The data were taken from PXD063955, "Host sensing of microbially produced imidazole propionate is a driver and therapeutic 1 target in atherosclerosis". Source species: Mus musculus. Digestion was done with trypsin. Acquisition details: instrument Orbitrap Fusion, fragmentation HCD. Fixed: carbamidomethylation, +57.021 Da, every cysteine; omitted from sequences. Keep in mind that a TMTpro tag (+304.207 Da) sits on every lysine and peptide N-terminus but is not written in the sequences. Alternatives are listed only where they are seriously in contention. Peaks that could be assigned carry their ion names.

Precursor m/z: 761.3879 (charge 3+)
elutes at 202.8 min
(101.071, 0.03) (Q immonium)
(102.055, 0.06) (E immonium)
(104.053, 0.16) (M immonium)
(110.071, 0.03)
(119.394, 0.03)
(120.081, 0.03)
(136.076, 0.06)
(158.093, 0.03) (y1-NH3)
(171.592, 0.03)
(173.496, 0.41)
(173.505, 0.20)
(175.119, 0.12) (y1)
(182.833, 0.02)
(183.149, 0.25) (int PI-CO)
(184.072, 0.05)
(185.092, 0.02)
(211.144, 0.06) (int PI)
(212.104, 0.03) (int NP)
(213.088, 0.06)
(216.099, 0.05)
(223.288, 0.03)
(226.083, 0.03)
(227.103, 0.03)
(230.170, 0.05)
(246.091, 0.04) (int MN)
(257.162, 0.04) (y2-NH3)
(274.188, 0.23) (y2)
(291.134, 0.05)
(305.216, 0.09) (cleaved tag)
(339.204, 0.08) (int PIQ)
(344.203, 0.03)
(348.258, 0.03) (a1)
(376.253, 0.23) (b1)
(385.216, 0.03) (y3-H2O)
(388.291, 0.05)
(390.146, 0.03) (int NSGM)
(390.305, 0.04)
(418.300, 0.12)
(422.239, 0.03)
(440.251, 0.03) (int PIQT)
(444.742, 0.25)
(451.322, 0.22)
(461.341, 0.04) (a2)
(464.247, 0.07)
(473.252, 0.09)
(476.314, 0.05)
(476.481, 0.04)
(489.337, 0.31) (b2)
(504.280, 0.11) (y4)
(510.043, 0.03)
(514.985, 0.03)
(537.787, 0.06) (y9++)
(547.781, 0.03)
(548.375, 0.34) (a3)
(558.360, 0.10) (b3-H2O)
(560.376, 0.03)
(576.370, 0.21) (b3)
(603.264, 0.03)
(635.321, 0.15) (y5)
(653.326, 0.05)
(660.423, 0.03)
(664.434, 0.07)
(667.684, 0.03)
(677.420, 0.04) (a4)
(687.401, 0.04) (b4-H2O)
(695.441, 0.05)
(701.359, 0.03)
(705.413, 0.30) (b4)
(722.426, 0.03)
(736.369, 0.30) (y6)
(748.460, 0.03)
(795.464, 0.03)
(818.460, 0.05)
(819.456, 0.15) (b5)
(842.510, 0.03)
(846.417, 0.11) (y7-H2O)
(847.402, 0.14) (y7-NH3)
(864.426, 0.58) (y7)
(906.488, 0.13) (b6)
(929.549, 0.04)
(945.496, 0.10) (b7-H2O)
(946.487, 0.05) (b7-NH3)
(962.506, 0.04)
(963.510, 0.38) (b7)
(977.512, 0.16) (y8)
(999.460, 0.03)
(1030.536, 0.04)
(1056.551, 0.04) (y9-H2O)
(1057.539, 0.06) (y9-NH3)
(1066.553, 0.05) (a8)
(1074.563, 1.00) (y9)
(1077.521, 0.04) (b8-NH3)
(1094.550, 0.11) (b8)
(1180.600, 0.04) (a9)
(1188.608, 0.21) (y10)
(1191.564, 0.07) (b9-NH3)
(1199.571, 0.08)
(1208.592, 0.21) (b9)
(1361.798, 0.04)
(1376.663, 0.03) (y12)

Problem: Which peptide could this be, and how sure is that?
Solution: ALSENSGMNPIQTMTEVR
Match probability: 0.99